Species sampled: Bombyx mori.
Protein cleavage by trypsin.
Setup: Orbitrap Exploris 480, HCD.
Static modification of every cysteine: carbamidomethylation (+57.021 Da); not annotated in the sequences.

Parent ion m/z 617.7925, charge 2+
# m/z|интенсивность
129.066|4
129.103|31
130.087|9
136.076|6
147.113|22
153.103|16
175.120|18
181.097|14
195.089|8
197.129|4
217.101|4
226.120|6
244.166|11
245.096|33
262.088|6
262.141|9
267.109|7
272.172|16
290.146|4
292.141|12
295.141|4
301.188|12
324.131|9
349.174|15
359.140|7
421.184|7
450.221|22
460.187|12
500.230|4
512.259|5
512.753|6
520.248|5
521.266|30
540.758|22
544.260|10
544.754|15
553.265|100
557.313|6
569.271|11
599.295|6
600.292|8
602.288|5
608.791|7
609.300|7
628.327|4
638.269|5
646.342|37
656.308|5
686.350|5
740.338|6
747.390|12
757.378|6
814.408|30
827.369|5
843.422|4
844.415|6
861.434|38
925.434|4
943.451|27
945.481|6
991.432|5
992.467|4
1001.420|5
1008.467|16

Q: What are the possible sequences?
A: PGHEGAEGAQGPK - 99%

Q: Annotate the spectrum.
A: 129.103: y1-H2O, 814.408: y9, 943.451: y10, 147.113: y1, 540.758: y11^2, 292.141: b3, 301.188: y3, 244.166: y2, 569.271: y12^2, 130.087: y1-NH3, 324.131: internal-GHE, 608.791: precursor-H2O^2, 421.184: b4, 686.350: y7, 991.432: b11, 925.434: y10-H2O

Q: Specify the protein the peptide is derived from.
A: Collagen IV NC1 domain-containing protein (692625, A0A8R2M9X2), residues 132 to 144.